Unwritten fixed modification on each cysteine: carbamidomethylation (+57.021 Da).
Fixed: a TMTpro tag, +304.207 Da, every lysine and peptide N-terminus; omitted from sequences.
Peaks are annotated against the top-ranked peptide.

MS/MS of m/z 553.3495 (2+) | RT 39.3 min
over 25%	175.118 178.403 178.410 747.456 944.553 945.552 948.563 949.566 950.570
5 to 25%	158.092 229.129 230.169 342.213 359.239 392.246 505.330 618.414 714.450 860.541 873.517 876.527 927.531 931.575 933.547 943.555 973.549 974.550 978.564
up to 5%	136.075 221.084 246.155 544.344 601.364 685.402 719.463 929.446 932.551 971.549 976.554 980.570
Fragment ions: 158.092 y1-NH3 | 175.118 y1 | 229.129 y2-NH3 | 246.155 y2 | 342.213 y3-NH3 | 359.239 y3 | 392.246 b1 | 505.330 b2 | 544.344 p-H2O++ | 601.364 y5 | 618.414 b3 | 714.450 y6 | 719.463 a4 | 747.456 b4 | 860.541 b5 | 931.575 b6
Top hit: SLLELAR, 99%
Modified residues: only the fixed ones | Chemical formula: C43[13C]7H89N11[15N]2O14 | Error: +1.5 ppm | Bond coverage: 6 of 6 | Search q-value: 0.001 | Measured neutral mass: 1104.684 Da | Order not shown by the fragments: none

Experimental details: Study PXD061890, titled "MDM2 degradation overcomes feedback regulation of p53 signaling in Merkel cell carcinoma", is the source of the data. Organism(s): Homo sapiens. Proteolysis was carried out with trypsin. Spectra from Orbitrap Fusion Lumos, fragmentation method HCD.